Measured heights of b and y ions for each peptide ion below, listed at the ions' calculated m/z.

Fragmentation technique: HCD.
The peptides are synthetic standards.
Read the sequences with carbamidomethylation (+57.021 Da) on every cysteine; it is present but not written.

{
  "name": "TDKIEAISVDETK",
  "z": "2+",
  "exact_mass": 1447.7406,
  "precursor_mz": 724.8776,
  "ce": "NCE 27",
  "peakList": {"147.113": [14, "y1"], "248.160": [21, "y2"], "345.177": [29, "b3"], "377.203": [7, "y3"], "458.261": [50, "b4"], "492.230": [14, "y4"], "587.304": [21, "b5"], "616.840": [43, "y11²⁺"], "658.341": [21, "b6"], "674.354": [14, "y12²⁺"], "678.330": [50, "y6"], "771.425": [21, "b7"], "791.415": [21, "y7"], "862.452": [36, "y8"], "991.494": [100, "y9"], "1104.578": [57, "y10"]}
}

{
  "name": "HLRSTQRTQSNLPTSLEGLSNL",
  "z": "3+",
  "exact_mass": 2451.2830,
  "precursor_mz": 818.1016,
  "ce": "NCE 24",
  "peakList": {"132.102": [3, "y1"], "246.145": [20, "y2"], "333.177": [17, "y3"], "632.325": [7, "y6"], "655.340": [10, "b11²⁺"], "711.882": [57, "b12²⁺"], "760.408": [3, "b13²⁺"], "810.932": [17, "b14²⁺"], "854.448": [23, "b15²⁺"], "910.990": [43, "b16²⁺"], "975.511": [70, "b17²⁺"], "1004.022": [100, "b18²⁺"], "1030.542": [7, "y10"], "1060.564": [70, "b19²⁺"], "1104.080": [37, "b20²⁺"], "1161.101": [10, "b21²⁺"]}
}

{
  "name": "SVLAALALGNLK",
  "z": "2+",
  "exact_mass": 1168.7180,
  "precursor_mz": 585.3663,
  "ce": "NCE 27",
  "peakList": {"147.113": [6, "y1"], "187.108": [79, "b2"], "260.197": [5, "y2"], "300.192": [61, "b3"], "371.229": [30, "b4"], "374.240": [11, "y3"], "400.255": [2, "y8²⁺"], "431.261": [52, "y4"], "442.266": [24, "b5"], "492.316": [14, "y10²⁺"], "544.345": [46, "y5"], "555.350": [9, "b6"], "615.382": [93, "y6"], "626.387": [10, "b7"], "728.466": [78, "y7"], "739.471": [2, "b8"], "796.493": [1, "b9"], "799.504": [100, "y8"], "870.541": [94, "y9"], "983.625": [69, "y10"], "1023.620": [1, "b11"]}
}

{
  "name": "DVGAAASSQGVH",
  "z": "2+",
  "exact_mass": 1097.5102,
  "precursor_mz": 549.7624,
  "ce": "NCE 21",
  "peakList": {"156.077": [10, "y1"], "215.103": [66, "b2"], "255.145": [2, "y2"], "272.124": [66, "b3"], "312.167": [15, "y3"], "343.161": [88, "b4"], "378.685": [12, "y8²⁺"], "414.198": [71, "b5"], "440.225": [10, "y4"], "442.715": [63, "y10²⁺"], "485.235": [42, "b6"], "492.249": [4, "y11²⁺"], "527.257": [31, "y5"], "572.267": [11, "b7"], "614.289": [81, "y6"], "659.299": [2, "b8"], "685.326": [98, "y7"], "756.363": [100, "y8"], "787.358": [3, "b9"], "827.401": [13, "y9"], "884.422": [89, "y10"], "943.448": [2, "b11"]}
}